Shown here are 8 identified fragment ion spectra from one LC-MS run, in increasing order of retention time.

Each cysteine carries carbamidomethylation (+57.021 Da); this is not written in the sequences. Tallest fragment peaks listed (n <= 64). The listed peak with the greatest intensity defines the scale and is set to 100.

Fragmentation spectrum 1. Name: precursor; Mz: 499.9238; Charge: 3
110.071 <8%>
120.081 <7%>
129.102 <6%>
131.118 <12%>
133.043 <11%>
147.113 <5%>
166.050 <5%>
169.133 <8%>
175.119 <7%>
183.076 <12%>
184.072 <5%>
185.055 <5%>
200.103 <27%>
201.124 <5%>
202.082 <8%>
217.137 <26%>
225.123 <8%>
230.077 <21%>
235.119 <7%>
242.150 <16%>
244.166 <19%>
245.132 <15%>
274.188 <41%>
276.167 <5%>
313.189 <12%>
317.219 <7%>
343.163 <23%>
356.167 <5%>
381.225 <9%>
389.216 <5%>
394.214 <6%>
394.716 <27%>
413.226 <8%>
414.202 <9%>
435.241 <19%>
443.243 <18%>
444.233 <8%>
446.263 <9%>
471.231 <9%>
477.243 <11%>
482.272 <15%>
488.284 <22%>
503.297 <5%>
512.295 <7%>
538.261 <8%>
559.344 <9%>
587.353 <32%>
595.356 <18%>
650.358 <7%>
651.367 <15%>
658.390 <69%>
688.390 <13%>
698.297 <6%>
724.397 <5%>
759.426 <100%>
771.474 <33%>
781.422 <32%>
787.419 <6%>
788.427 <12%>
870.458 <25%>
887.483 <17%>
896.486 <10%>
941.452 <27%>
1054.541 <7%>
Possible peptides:
* AQIMLCGEITHPK (confidence 0.99)
Intensity explained: 24%; Bonds covered: 11 of 12; Protein: SPATS2-like protein (SPATS2L, Q9NUQ6); Organism: Homo sapiens
What each peak is:
110.071 <8%> immonium H
120.081 <7%> unassigned
129.102 <6%> y1-H2O
131.118 <12%> unassigned
133.043 <11%> immonium C(cam)
147.113 <5%> y1
166.050 <5%> unassigned
169.133 <8%> unassigned
175.119 <7%> unassigned
183.076 <12%> b2-NH3
184.072 <5%> unassigned
185.055 <5%> unassigned
200.103 <27%> b2
201.124 <5%> unassigned
202.082 <8%> unassigned
217.137 <26%> unassigned
225.123 <8%> unassigned
230.077 <21%> unassigned
235.119 <7%> unassigned
242.150 <16%> unassigned
244.166 <19%> y2
245.132 <15%> unassigned
274.188 <41%> unassigned
276.167 <5%> unassigned
313.189 <12%> b3
317.219 <7%> unassigned
343.163 <23%> unassigned
356.167 <5%> unassigned
381.225 <9%> y3
389.216 <5%> unassigned
394.214 <6%> unassigned
394.716 <27%> unassigned
413.226 <8%> unassigned
414.202 <9%> unassigned
435.241 <19%> unassigned
443.243 <18%> unassigned
444.233 <8%> b4
446.263 <9%> unassigned
471.231 <9%> y8²⁺
477.243 <11%> unassigned
482.272 <15%> y4
488.284 <22%> unassigned
503.297 <5%> unassigned
512.295 <7%> unassigned
538.261 <8%> unassigned
559.344 <9%> unassigned
587.353 <32%> unassigned
595.356 <18%> y5
650.358 <7%> unassigned
651.367 <15%> unassigned
658.390 <69%> unassigned
688.390 <13%> unassigned
698.297 <6%> unassigned
724.397 <5%> y6
759.426 <100%> unassigned
771.474 <33%> unassigned
781.422 <32%> y7
787.419 <6%> unassigned
788.427 <12%> unassigned
870.458 <25%> unassigned
887.483 <17%> unassigned
896.486 <10%> unassigned
941.452 <27%> y8
1054.541 <7%> y9
Further peaks fit a co-eluting peptide: NDLAVVDVR/2 at m/z 500.78, with 175.119 y1, 230.077 b2, 274.188 y2, 343.163 b3, 389.216 y3, 414.202 b4, 488.284 y4, 587.353 y5, 658.390 y6, 771.474 y7

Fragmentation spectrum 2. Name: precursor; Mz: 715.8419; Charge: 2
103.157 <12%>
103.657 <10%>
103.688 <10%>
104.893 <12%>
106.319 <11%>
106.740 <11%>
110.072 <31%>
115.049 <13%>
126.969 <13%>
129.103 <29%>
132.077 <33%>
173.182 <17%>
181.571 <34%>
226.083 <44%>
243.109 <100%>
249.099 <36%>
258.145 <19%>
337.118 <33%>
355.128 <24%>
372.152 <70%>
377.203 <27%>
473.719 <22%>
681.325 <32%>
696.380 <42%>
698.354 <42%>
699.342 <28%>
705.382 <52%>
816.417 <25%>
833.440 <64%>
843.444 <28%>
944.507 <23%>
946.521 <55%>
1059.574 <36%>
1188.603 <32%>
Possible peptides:
* NQEDTFAAELHR (confidence 0.90)
Intensity explained: 32%; Bonds covered: 4 of 11; Protein: Gamma-tubulin complex component 4 (TUBGCP4, Q9UGJ1); Organism: Homo sapiens
What each peak is:
103.157 <12%> unassigned
103.657 <10%> unassigned
103.688 <10%> unassigned
104.893 <12%> unassigned
106.319 <11%> unassigned
106.740 <11%> unassigned
110.072 <31%> immonium H
115.049 <13%> unassigned
126.969 <13%> unassigned
129.103 <29%> unassigned
132.077 <33%> unassigned
173.182 <17%> unassigned
181.571 <34%> unassigned
226.083 <44%> b2-NH3
243.109 <100%> b2
249.099 <36%> unassigned
258.145 <19%> unassigned
337.118 <33%> unassigned
355.128 <24%> b3-NH3
372.152 <70%> b3
377.203 <27%> unassigned
473.719 <22%> unassigned
681.325 <32%> unassigned
696.380 <42%> y6
698.354 <42%> unassigned
699.342 <28%> unassigned
705.382 <52%> unassigned
816.417 <25%> unassigned
833.440 <64%> unassigned
843.444 <28%> y7
944.507 <23%> unassigned
946.521 <55%> unassigned
1059.574 <36%> unassigned
1188.603 <32%> unassigned

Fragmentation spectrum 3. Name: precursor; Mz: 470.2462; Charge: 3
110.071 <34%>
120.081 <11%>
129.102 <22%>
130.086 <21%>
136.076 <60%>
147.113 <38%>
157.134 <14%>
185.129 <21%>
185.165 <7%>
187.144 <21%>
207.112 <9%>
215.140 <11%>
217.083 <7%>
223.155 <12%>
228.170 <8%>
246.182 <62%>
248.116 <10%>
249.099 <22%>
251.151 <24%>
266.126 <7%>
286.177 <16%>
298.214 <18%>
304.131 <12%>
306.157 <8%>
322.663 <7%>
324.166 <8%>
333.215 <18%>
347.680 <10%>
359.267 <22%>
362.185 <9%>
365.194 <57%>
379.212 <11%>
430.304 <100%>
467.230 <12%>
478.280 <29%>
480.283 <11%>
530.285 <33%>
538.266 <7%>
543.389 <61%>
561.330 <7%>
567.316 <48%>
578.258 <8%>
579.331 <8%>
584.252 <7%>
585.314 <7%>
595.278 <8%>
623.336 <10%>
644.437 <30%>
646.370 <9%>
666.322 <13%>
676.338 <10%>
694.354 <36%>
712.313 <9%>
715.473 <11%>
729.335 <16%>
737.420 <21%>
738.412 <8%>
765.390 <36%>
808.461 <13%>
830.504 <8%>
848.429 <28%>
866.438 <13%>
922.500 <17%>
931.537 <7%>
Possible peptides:
* YSVHNAGISFSVK (confidence 0.99)
Intensity explained: 38%; Bonds covered: 11 of 12; Protein: DNA mismatch repair protein Mlh1 (MLH1, P40692); Organism: Homo sapiens
What each peak is:
110.071 <34%> immonium H
120.081 <11%> immonium F
129.102 <22%> y1-H2O
130.086 <21%> y1-NH3
136.076 <60%> immonium Y
147.113 <38%> y1
157.134 <14%> unassigned
185.129 <21%> unassigned
185.165 <7%> unassigned
187.144 <21%> unassigned
207.112 <9%> unassigned
215.140 <11%> unassigned
217.083 <7%> unassigned
223.155 <12%> unassigned
228.170 <8%> y2-H2O
246.182 <62%> y2
248.116 <10%> unassigned
249.099 <22%> unassigned
251.151 <24%> unassigned
266.126 <7%> unassigned
286.177 <16%> unassigned
298.214 <18%> unassigned
304.131 <12%> unassigned
306.157 <8%> internal SVH-H2O
322.663 <7%> unassigned
324.166 <8%> internal SVH
333.215 <18%> y3
347.680 <10%> unassigned
359.267 <22%> unassigned
362.185 <9%> unassigned
365.194 <57%> unassigned
379.212 <11%> unassigned
430.304 <100%> unassigned
467.230 <12%> unassigned
478.280 <29%> unassigned
480.283 <11%> y4
530.285 <33%> y10²⁺
538.266 <7%> unassigned
543.389 <61%> unassigned
561.330 <7%> unassigned
567.316 <48%> y5
578.258 <8%> unassigned
579.331 <8%> unassigned
584.252 <7%> b5-NH3
585.314 <7%> unassigned
595.278 <8%> unassigned
623.336 <10%> y12²⁺
644.437 <30%> unassigned
646.370 <9%> unassigned
666.322 <13%> unassigned
676.338 <10%> unassigned
694.354 <36%> unassigned
712.313 <9%> b7-NH3
715.473 <11%> unassigned
729.335 <16%> b7
737.420 <21%> y7
738.412 <8%> unassigned
765.390 <36%> unassigned
808.461 <13%> y8
830.504 <8%> unassigned
848.429 <28%> unassigned
866.438 <13%> unassigned
922.500 <17%> y9
931.537 <7%> unassigned

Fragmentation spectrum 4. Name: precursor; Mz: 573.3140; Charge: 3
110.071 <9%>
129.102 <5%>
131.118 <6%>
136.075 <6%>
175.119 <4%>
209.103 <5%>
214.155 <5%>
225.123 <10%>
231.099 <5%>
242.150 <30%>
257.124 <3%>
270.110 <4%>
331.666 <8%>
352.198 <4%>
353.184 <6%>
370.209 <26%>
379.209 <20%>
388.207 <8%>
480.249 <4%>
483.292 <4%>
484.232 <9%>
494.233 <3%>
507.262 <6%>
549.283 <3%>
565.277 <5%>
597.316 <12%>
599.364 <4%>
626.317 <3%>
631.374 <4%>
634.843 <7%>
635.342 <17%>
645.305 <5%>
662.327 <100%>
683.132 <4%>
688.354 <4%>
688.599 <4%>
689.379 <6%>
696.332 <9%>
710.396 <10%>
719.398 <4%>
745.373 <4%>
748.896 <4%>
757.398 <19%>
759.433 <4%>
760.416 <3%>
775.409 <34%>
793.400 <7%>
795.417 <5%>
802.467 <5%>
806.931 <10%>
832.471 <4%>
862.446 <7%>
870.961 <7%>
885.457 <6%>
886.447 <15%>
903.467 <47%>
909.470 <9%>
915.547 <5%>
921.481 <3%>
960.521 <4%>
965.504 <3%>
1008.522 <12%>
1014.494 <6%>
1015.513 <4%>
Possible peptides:
* HAQFLLVNFNHIHK (confidence 0.90)
Intensity explained: 12%; Bonds covered: 6 of 13; Protein: Phosphatidylinositol 4-kinase alpha (PI4KA, P42356); Organism: Homo sapiens
What each peak is:
110.071 <9%> immonium H
129.102 <5%> y1-H2O
131.118 <6%> unassigned
136.075 <6%> unassigned
175.119 <4%> unassigned
209.103 <5%> b2
214.155 <5%> unassigned
225.123 <10%> unassigned
231.099 <5%> unassigned
242.150 <30%> unassigned
257.124 <3%> unassigned
270.110 <4%> unassigned
331.666 <8%> unassigned
352.198 <4%> unassigned
353.184 <6%> unassigned
370.209 <26%> unassigned
379.209 <20%> unassigned
388.207 <8%> unassigned
480.249 <4%> unassigned
483.292 <4%> unassigned
484.232 <9%> b4
494.233 <3%> unassigned
507.262 <6%> unassigned
549.283 <3%> unassigned
565.277 <5%> unassigned
597.316 <12%> b5
599.364 <4%> unassigned
626.317 <3%> unassigned
631.374 <4%> unassigned
634.843 <7%> unassigned
635.342 <17%> unassigned
645.305 <5%> unassigned
662.327 <100%> unassigned
683.132 <4%> unassigned
688.354 <4%> unassigned
688.599 <4%> unassigned
689.379 <6%> unassigned
696.332 <9%> unassigned
710.396 <10%> b6
719.398 <4%> unassigned
745.373 <4%> unassigned
748.896 <4%> unassigned
757.398 <19%> unassigned
759.433 <4%> unassigned
760.416 <3%> unassigned
775.409 <34%> unassigned
793.400 <7%> unassigned
795.417 <5%> y6
802.467 <5%> unassigned
806.931 <10%> unassigned
832.471 <4%> unassigned
862.446 <7%> unassigned
870.961 <7%> unassigned
885.457 <6%> unassigned
886.447 <15%> unassigned
903.467 <47%> unassigned
909.470 <9%> y7
915.547 <5%> unassigned
921.481 <3%> unassigned
960.521 <4%> unassigned
965.504 <3%> unassigned
1008.522 <12%> y8
1014.494 <6%> unassigned
1015.513 <4%> unassigned

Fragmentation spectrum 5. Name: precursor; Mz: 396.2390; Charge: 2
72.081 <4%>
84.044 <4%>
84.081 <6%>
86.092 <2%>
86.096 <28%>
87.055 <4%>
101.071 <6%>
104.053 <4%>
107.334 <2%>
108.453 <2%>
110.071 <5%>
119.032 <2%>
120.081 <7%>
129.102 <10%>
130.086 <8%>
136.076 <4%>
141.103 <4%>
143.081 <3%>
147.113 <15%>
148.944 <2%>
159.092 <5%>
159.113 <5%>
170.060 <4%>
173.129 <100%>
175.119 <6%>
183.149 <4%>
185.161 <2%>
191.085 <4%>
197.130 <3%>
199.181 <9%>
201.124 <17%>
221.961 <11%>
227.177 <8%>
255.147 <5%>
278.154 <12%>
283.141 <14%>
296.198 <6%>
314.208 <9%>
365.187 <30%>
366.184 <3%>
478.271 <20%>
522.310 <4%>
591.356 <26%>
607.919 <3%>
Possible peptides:
* SLLLSMK (confidence 0.95)
Intensity explained: 71%; Bonds covered: 5 of 6; Protein: Centrosomal protein of 72 kDa (CEP72, Q9P209); Organism: Homo sapiens
What each peak is:
72.081 <4%> unassigned
84.044 <4%> unassigned
84.081 <6%> immonium K-NH3
86.092 <2%> unassigned
86.096 <28%> immonium L/I
87.055 <4%> unassigned
101.071 <6%> unassigned
104.053 <4%> immonium M
107.334 <2%> unassigned
108.453 <2%> unassigned
110.071 <5%> unassigned
119.032 <2%> unassigned
120.081 <7%> unassigned
129.102 <10%> y1-H2O
130.086 <8%> y1-NH3
136.076 <4%> unassigned
141.103 <4%> unassigned
143.081 <3%> unassigned
147.113 <15%> y1
148.944 <2%> unassigned
159.092 <5%> unassigned
159.113 <5%> unassigned
170.060 <4%> unassigned
173.129 <100%> a2
175.119 <6%> unassigned
183.149 <4%> unassigned
185.161 <2%> unassigned
191.085 <4%> unassigned
197.130 <3%> unassigned
199.181 <9%> internal LL-CO
201.124 <17%> b2
221.961 <11%> unassigned
227.177 <8%> internal LL
255.147 <5%> unassigned
278.154 <12%> y2
283.141 <14%> unassigned
296.198 <6%> b3-H2O
314.208 <9%> b3
365.187 <30%> y3
366.184 <3%> unassigned
478.271 <20%> y4
522.310 <4%> unassigned
591.356 <26%> y5
607.919 <3%> unassigned

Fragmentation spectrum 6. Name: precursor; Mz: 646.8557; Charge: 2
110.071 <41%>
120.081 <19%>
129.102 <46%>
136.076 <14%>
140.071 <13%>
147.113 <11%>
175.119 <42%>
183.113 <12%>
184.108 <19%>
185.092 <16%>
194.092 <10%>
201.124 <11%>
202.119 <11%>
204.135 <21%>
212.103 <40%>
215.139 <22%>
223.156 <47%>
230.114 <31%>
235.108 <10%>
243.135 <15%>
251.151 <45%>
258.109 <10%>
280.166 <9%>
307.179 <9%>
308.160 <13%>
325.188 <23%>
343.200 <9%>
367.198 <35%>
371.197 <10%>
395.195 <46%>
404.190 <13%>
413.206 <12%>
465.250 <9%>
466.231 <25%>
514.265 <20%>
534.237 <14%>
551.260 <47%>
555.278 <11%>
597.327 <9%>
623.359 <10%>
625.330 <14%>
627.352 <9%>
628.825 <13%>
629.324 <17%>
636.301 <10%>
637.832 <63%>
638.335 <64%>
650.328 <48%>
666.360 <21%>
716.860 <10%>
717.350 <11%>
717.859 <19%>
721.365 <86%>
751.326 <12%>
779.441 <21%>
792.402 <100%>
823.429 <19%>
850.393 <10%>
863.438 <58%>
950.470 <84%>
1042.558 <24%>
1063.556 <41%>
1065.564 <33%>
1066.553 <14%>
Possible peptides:
* HLSSLQLFYGK (confidence 0.99)
Intensity explained: 27%; Bonds covered: 6 of 10; Protein: Sodium channel modifier 1 (SCNM1, Q9BWG6); Organism: Homo sapiens
What each peak is:
110.071 <41%> immonium H
120.081 <19%> immonium F
129.102 <46%> y1-H2O
136.076 <14%> immonium Y
140.071 <13%> unassigned
147.113 <11%> y1
175.119 <42%> unassigned
183.113 <12%> unassigned
184.108 <19%> unassigned
185.092 <16%> unassigned
194.092 <10%> unassigned
201.124 <11%> unassigned
202.119 <11%> unassigned
204.135 <21%> y2
212.103 <40%> unassigned
215.139 <22%> unassigned
223.156 <47%> a2
230.114 <31%> unassigned
235.108 <10%> unassigned
243.135 <15%> unassigned
251.151 <45%> b2
258.109 <10%> unassigned
280.166 <9%> unassigned
307.179 <9%> unassigned
308.160 <13%> unassigned
325.188 <23%> unassigned
343.200 <9%> unassigned
367.198 <35%> y3
371.197 <10%> unassigned
395.195 <46%> unassigned
404.190 <13%> unassigned
413.206 <12%> unassigned
465.250 <9%> unassigned
466.231 <25%> unassigned
514.265 <20%> y4
534.237 <14%> unassigned
551.260 <47%> unassigned
555.278 <11%> unassigned
597.327 <9%> unassigned
623.359 <10%> unassigned
625.330 <14%> unassigned
627.352 <9%> y5
628.825 <13%> unassigned
629.324 <17%> unassigned
636.301 <10%> unassigned
637.832 <63%> unassigned
638.335 <64%> precursor-NH3²⁺
650.328 <48%> unassigned
666.360 <21%> b6
716.860 <10%> unassigned
717.350 <11%> unassigned
717.859 <19%> unassigned
721.365 <86%> unassigned
751.326 <12%> unassigned
779.441 <21%> b7
792.402 <100%> unassigned
823.429 <19%> unassigned
850.393 <10%> unassigned
863.438 <58%> unassigned
950.470 <84%> unassigned
1042.558 <24%> y9
1063.556 <41%> unassigned
1065.564 <33%> unassigned
1066.553 <14%> unassigned
Further peaks fit a co-eluting peptide: QTLSAAAVFNDR/2 at m/z 646.83, with 175.119 y1, 230.114 b2, 343.200 b3, 404.190 y3, 551.260 y4, 650.328 y5, 721.365 y6, 792.402 y7, 863.438 y8, 950.470 y9, 1063.556 y10

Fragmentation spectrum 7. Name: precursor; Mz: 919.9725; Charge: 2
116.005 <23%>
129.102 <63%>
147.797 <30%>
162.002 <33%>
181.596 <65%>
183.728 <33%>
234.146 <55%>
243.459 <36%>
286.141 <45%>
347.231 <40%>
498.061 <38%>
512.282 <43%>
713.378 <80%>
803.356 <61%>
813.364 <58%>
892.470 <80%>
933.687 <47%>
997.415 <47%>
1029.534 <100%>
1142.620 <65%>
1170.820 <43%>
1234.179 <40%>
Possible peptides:
* GDIQPWLHSGSNSLLSK (confidence 0.90)
Intensity explained: 47%; Bonds covered: 7 of 16; Protein: Protein zwilch homolog (ZWILCH, Q9H900); Organism: Homo sapiens
What each peak is:
116.005 <23%> unassigned
129.102 <63%> y1-H2O
147.797 <30%> unassigned
162.002 <33%> unassigned
181.596 <65%> unassigned
183.728 <33%> unassigned
234.146 <55%> y2
243.459 <36%> unassigned
286.141 <45%> b3
347.231 <40%> y3
498.061 <38%> unassigned
512.282 <43%> unassigned
713.378 <80%> y13²⁺
803.356 <61%> unassigned
813.364 <58%> unassigned
892.470 <80%> y9
933.687 <47%> unassigned
997.415 <47%> unassigned
1029.534 <100%> y10
1142.620 <65%> y11
1170.820 <43%> unassigned
1234.179 <40%> unassigned

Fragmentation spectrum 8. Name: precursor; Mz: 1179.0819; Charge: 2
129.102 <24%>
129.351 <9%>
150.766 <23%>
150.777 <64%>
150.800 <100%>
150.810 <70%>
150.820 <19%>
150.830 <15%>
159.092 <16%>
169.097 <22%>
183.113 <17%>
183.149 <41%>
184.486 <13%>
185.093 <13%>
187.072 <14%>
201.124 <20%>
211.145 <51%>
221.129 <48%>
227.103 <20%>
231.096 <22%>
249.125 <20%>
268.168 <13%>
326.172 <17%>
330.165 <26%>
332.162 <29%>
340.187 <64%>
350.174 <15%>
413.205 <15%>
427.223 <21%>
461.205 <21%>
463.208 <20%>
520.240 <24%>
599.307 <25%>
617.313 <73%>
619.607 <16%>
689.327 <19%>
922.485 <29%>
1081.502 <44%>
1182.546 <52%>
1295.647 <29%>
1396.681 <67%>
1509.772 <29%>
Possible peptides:
* YGPMAGGTLLTLTGNYLNSGNSR (confidence 0.90)
Intensity explained: 19%; Bonds covered: 6 of 22; Protein: Hepatocyte growth factor receptor (MET, P08581); Organism: Homo sapiens
What each peak is:
129.102 <24%> unassigned
129.351 <9%> unassigned
150.766 <23%> unassigned
150.777 <64%> unassigned
150.800 <100%> unassigned
150.810 <70%> unassigned
150.820 <19%> unassigned
150.830 <15%> unassigned
159.092 <16%> unassigned
169.097 <22%> unassigned
183.113 <17%> unassigned
183.149 <41%> unassigned
184.486 <13%> unassigned
185.093 <13%> unassigned
187.072 <14%> unassigned
201.124 <20%> unassigned
211.145 <51%> unassigned
221.129 <48%> unassigned
227.103 <20%> unassigned
231.096 <22%> unassigned
249.125 <20%> unassigned
268.168 <13%> unassigned
326.172 <17%> unassigned
330.165 <26%> unassigned
332.162 <29%> unassigned
340.187 <64%> unassigned
350.174 <15%> unassigned
413.205 <15%> unassigned
427.223 <21%> unassigned
461.205 <21%> unassigned
463.208 <20%> unassigned
520.240 <24%> y5
599.307 <25%> unassigned
617.313 <73%> unassigned
619.607 <16%> unassigned
689.327 <19%> unassigned
922.485 <29%> unassigned
1081.502 <44%> y10
1182.546 <52%> y11
1295.647 <29%> y12
1396.681 <67%> y13
1509.772 <29%> y14

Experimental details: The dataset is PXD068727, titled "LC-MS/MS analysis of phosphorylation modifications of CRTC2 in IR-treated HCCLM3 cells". Material from Homo sapiens was analysed. The study sought interaction partners and phosphorylation sites of CRTC2 after DNA damage. Sample details: strain: HCCLM3; material: cells; treatment: ionizing irradiation; extract: CRTC2 pull-down, tryptic digest. The proteins underwent trypsin digestion. MS instrument: Orbitrap Eclipse | fragmentation: HCD.